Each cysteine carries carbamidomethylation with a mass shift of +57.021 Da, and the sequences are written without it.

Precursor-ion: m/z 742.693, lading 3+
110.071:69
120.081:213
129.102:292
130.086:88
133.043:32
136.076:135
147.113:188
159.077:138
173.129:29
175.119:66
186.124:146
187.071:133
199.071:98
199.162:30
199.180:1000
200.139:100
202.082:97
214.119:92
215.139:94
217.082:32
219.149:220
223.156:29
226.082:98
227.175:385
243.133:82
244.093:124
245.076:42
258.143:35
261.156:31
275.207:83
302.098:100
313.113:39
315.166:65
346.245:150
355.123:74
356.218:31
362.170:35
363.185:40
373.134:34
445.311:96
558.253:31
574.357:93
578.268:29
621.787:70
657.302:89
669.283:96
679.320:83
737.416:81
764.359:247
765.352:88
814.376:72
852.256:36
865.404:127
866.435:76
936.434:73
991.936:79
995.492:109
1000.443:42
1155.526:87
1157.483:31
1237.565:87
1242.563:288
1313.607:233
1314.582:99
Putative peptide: LLENESNLASCEEYEVAKK (0.99)
Chemical formula: C94H152N24O36S
Cleavages seen: 13 of 18
Stretches of unproven order: N4-E5, S6-L8
Peak annotations: 147.113 (y1), 275.207 (y2), 346.245 (y3), 445.311 (y4), 223.156 (y4++), 574.357 (y5), 737.416 (y6), 995.492 (y8), 1155.526 (y9), 578.268 (y9++), 1242.563 (y10), 621.787 (y10++), 1313.607 (y11), 657.302 (y11++), 814.376 (y14++), 1000.443 (y17++), 227.175 (b2), 356.218 (b3), 129.102 (y1-H2O), 130.086 (y1-NH3), 991.936 (y17-NH3++), 199.180 (a2), 159.077 (internal AS), 199.071 (internal ES-H2O), 200.139 (internal AK), 202.082 (internal SN), 215.139 (internal LE-CO), 217.082 (internal ES), 226.082 (internal EN-H2O), 243.133 (internal LE), 244.093 (internal EN), 315.166 (internal SNL), 355.123 (internal ENE-H2O), 373.134 (internal ENE), 133.043 (imm(C(cam))), 136.076 (imm(Y))

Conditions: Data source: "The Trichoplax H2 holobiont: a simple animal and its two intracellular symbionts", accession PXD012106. Organism of origin: Trichoplax sp. H2. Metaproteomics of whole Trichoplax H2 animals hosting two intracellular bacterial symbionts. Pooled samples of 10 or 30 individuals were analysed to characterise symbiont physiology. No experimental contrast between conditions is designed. Sample conditions: material: whole animals. Digest: trypsin. Run on Q Exactive, fragmented with HCD.